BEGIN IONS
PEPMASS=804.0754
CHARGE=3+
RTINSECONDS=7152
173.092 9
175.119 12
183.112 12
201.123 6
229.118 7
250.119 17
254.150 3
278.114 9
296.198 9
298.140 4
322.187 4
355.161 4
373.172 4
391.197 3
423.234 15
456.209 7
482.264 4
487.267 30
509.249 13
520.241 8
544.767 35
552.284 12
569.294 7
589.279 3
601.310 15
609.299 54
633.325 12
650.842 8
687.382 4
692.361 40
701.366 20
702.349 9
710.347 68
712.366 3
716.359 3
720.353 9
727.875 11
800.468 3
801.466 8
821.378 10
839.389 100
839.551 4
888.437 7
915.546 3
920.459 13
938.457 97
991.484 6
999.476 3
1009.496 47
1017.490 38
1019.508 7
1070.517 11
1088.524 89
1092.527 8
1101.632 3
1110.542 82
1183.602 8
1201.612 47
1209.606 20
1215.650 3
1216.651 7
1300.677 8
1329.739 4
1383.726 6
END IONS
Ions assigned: 175.119 y1 +R, 322.187 y2 +F, 423.234 y3 +T, 552.284 y4 +E, 609.299 y5 +G, 710.347 y6 +T, 839.389 y7 +E, 938.457 y8 +V, 1009.496 y9 +A, 1110.542 y10 +T, 1209.606 y11 +V, 229.118 b2 +ID, 373.172 b4 +GS, 633.325 b6 +LF, 720.353 b7 +S, 888.437 b9 +PA, 1017.490 b10 +E, 1088.524 b11 +A, 1201.612 b12 +L, 1300.677 b13 +V, 821.378 y7-H2O, 991.484 y9-H2O, 1092.527 y10-H2O, 355.161 b4-H2O, 702.349 b7-H2O, 999.476 b10-H2O, 1070.517 b11-H2O, 1183.602 b12-H2O, 1383.726 b14-H2O, 201.123 a2, 692.361 a7, 173.092 internal TA, 298.140 internal PAE, 482.264 internal PAEAL
Call: IDGSLFSPAEALVTAVETGETFR - 0.98
Formula: C107H168N26O37 | Calculated mass: 2409.2064 Da | Error: -0.8 ppm | Explained intensity: 76% | Cleavages seen: 18 of 22 | Precursor neutral mass: 2409.204 Da

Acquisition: Species of origin: Methylocystis hydrogenophila. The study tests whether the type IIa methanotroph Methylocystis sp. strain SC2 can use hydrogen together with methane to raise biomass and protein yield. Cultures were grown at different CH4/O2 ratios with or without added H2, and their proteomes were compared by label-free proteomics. The sample: strain: SC2; material: cells. Proteins were proteolysed with trypsin. Which instrument? Q Exactive.